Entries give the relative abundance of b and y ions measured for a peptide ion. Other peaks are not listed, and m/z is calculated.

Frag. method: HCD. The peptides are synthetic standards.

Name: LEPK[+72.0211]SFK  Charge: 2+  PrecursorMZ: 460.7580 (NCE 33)
147.113 12.8 <y1>
243.134 25.0 <b2>
294.181 4.5 <y2>
339.695 45.8 <y5^2>
381.213 24.5 <y3>
581.329 17.5 <y4>
678.382 100.0 <y5>
807.425 3.8 <y6>

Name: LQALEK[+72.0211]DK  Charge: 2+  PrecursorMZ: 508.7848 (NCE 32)
147.113 13.3 <y1>
242.150 48.9 <b2>
262.140 11.6 <y2>
313.187 11.7 <b3>
352.695 1.8 <y5^2>
452.243 0.5 <y7^2>
462.256 21.3 <y3>
555.314 1.2 <b5>
591.298 19.9 <y4>
704.383 31.6 <y5>
755.430 0.1 <b6>
775.420 100.0 <y6>
903.478 7.2 <y7>

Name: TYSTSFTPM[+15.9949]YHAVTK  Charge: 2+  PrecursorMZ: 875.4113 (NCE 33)
147.113 14.1 <y1>
248.160 27.5 <y2>
265.118 84.6 <b2>
347.229 12.3 <y3>
352.150 21.1 <b3>
418.266 24.4 <y4>
481.742 16.5 <y8^2>
532.266 10.3 <y9^2>
555.325 33.4 <y5>
718.388 12.0 <y6>
962.476 100.0 <y8>
1063.524 52.0 <y9>
1210.593 23.0 <y10>
1297.625 29.3 <y11>
1398.672 14.1 <y12>
1485.704 18.1 <y13>

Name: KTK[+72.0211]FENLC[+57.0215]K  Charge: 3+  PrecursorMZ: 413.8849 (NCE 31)
147.113 100.0 <y1>
230.150 22.6 <b2>
289.171 11.3 <b4^2>
353.692 8.0 <b5^2>
410.714 5.6 <b6^2>
430.266 17.0 <b3>
467.256 2.5 <b7^2>
577.334 25.2 <b4>
706.377 18.7 <b5>
820.420 14.9 <b6>
933.504 0.6 <b7>

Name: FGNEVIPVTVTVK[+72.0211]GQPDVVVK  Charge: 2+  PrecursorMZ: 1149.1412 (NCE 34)
147.113 21.4 <y1>
205.097 12.0 <b2>
246.181 14.6 <y2>
319.140 40.8 <b3>
444.318 12.0 <y4>
448.183 54.8 <b4>
547.251 31.6 <b5>
656.398 100.0 <y6>
660.335 10.1 <b6>
841.478 44.0 <y8>
1041.594 31.7 <y9>
1241.710 13.8 <y11>
1637.947 58.7 <y15>

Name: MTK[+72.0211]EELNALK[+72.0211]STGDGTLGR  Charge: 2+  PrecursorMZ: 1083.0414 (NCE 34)
175.119 27.0 <y1>
232.140 16.6 <y2>
233.095 4.6 <b2>
345.224 11.2 <y3>
433.212 15.3 <b3>
446.272 6.0 <y4>
503.294 99.5 <y5>
562.254 14.0 <b4>
618.321 14.2 <y6>
675.342 29.2 <y7>
691.297 13.2 <b5>
776.390 29.3 <y8>
804.381 7.8 <b6>
863.422 100.0 <y9>
918.424 3.0 <b7>
989.461 13.4 <b8>
1063.538 79.2 <y10>
1176.622 59.2 <y11>
1247.659 44.4 <y12>
1361.702 73.9 <y13>
1474.786 28.5 <y14>
1603.829 23.7 <y15>
1732.871 17.6 <y16>

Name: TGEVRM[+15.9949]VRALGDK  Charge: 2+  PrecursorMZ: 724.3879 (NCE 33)
147.113 62.9 <y1>
159.076 3.5 <b2>
262.140 100.0 <y2>
288.119 6.5 <b3>
387.187 14.1 <b4>
453.247 3.3 <y8^2>
789.392 4.3 <b7>
905.487 22.1 <y8>
945.493 14.9 <b8>
1129.615 8.7 <b10>
1186.636 43.8 <b11>
1301.663 45.9 <b12>